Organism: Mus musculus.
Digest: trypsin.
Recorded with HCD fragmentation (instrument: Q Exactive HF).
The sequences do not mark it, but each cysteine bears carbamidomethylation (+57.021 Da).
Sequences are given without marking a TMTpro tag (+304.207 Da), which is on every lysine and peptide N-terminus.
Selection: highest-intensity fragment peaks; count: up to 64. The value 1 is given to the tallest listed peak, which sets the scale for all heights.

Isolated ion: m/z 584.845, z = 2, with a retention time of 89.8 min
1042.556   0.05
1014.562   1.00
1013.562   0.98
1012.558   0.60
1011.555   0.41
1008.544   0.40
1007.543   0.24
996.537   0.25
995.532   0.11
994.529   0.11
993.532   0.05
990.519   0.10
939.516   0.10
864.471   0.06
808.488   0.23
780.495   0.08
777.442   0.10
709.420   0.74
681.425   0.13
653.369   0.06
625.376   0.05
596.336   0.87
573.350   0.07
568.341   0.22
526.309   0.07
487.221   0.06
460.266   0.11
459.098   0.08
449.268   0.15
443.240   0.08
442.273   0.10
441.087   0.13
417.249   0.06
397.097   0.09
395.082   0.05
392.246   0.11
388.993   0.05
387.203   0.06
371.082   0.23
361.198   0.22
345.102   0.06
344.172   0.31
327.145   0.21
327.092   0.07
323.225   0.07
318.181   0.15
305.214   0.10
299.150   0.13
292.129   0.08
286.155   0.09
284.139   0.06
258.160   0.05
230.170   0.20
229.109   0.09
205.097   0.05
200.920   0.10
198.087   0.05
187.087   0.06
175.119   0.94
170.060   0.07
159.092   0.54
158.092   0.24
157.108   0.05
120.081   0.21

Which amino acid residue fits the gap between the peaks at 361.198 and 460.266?
It works out to 99.068, which fits valine (V) (residue mass 99.068).

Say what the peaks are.
y_1 +R = 175.119; y_2 +W = 361.198; y_3 +V = 460.266; y_4 +L = 573.350; y_6 +GF = 777.442; b_1 +S = 392.246; b_2 +G = 449.268; b_3 +F = 596.336; b_4 +L = 709.420; b_5 +V = 808.488; y_1-H2O = 157.108; y_1-NH3 = 158.092; y_2-NH3 = 344.172; y_3-NH3 = 443.240; a_3 = 568.341; a_4 = 681.425; a_5 = 780.495; int. GF = 205.097; int. VW-CO = 258.160; int. VW = 286.155; int. GFL = 318.181; int. GFLV = 417.249; imm. F = 120.081; imm. W = 159.092; whole tag = 305.214

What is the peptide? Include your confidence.
SGFLVWR
Estimated probability: 99%
Could also be: none close

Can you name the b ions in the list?
b1, b2, b3, b4 and b5.

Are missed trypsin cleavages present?
Zero missed sites.

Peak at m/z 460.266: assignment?
The annotation at m/z 460.266 is y_3, which stands for the last 3 residues (VWR), charge 1+.